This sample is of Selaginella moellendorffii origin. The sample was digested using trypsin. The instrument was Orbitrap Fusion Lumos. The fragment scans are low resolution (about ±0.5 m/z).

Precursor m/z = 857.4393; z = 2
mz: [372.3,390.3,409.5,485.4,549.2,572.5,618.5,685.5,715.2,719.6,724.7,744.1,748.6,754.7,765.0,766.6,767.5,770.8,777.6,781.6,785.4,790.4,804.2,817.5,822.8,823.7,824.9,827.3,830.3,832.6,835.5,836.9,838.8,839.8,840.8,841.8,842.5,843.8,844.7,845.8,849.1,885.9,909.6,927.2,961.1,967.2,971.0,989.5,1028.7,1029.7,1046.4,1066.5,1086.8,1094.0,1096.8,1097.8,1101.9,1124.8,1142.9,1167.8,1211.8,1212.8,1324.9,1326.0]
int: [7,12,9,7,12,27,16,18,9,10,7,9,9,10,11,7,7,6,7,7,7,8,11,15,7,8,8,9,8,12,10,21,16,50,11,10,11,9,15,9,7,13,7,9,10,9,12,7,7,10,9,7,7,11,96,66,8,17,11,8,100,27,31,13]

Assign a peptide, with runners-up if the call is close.
EFIIDPWQIYYAR
Posterior probability: 0.99

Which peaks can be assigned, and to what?
372.3 is b3-18 | 390.3 is b3 | 409.5 is y3 | 485.4 is b4-18 | 549.2 is y8^2+ | 572.5 is y4 | 618.5 is b5 | 685.5 is y5 | 719.6 is y11^2+ | 1029.7 is b8 | 1096.8 is y8 | 1097.8 is y8 13C | 1124.8 is b9-18 | 1142.9 is b9 | 1211.8 is y9 | 1212.8 is y9 13C | 1324.9 is y10 | 1326.0 is y10 13C

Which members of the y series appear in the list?
y3, y4, y5, y8, y9, y10 and y11.

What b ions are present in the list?
b3, b5, b8 and b9.